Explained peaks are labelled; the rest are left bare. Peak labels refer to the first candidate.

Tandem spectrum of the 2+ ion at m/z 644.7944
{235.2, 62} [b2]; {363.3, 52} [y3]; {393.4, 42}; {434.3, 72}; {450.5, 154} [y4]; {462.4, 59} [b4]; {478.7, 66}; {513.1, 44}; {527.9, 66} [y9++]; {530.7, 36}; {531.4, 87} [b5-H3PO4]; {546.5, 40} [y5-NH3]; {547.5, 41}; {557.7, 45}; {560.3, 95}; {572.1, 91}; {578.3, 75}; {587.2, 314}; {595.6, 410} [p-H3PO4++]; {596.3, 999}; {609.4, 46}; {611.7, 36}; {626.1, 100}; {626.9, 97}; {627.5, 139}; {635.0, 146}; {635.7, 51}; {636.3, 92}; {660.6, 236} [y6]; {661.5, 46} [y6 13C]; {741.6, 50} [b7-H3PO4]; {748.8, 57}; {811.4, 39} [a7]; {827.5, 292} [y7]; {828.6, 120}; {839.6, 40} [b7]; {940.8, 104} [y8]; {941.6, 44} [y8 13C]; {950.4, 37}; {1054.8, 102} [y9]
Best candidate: FSNLS[Phospho]PLSSEK, probability 99%
PTMs: phosphorylation on S5
Share of listed intensity explained: 40%
From protein: Protein IQ-DOMAIN 3 (IQD3, Q9FT53)
Residues: 384-394
Protein's organism: Arabidopsis thaliana
Measured neutral mass: 1287.574 Da
Residues whose order the peaks leave open: F1-S2, P6-L7, S9-K11

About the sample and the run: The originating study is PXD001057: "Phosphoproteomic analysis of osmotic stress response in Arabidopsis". Species sampled: Arabidopsis thaliana. The sample: strain: Columbia-0; genotype: wild type; time: 10 d growth, 5 min treatment; medium: modified Murashige and Skoog liquid medium with 1% sucrose; extract: soluble fraction, phosphopeptides enriched by TiO2; fraction: SCX fraction 5. Measured on LTQ Orbitrap. Fragment m/z values are accurate only to about 0.5.